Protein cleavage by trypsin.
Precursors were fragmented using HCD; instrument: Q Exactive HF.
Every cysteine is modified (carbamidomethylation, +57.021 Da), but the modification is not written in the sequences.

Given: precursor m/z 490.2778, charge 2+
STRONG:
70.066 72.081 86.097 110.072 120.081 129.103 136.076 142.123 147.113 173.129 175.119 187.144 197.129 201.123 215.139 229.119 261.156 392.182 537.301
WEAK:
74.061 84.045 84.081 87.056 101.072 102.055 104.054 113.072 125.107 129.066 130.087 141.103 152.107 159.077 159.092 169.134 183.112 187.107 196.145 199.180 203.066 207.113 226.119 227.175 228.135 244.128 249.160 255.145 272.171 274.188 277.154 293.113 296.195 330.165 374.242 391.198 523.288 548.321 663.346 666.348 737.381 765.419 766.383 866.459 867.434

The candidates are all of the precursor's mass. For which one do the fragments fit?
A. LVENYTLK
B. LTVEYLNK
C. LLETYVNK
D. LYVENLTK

Option B: LTVEYLNK. The counts of b and y ions that match are 2 for A, 8 for B, 5 for C and 3 for D.

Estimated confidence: almost certain
Peak identities: imm(V) = 72.081; imm(T) = 74.061; imm(E-H2O) = 84.045; imm(K-NH3) = 84.081; imm(L/I) = 86.097; imm(N) = 87.056; imm(E) = 102.055; y1-H2O = 129.103; y1-NH3 = 130.087; imm(Y) = 136.076; y1 = 147.113; TV-CO internal = 173.129; TV-H2O internal = 183.112; a2 = 187.144; b2-H2O = 197.129; TV internal = 201.123; b2 = 215.139; LN internal = 228.135; VE internal = 229.119; y2-NH3 = 244.128; YL-CO internal = 249.160; y2 = 261.156; YL internal = 277.154; EY internal = 293.113; b3-H2O = 296.195; TVE internal = 330.165; y3 = 374.242; YLN internal = 391.198; VEY internal = 392.182; y4 = 537.301; y5 = 666.348; y6 = 765.419; y7 = 866.459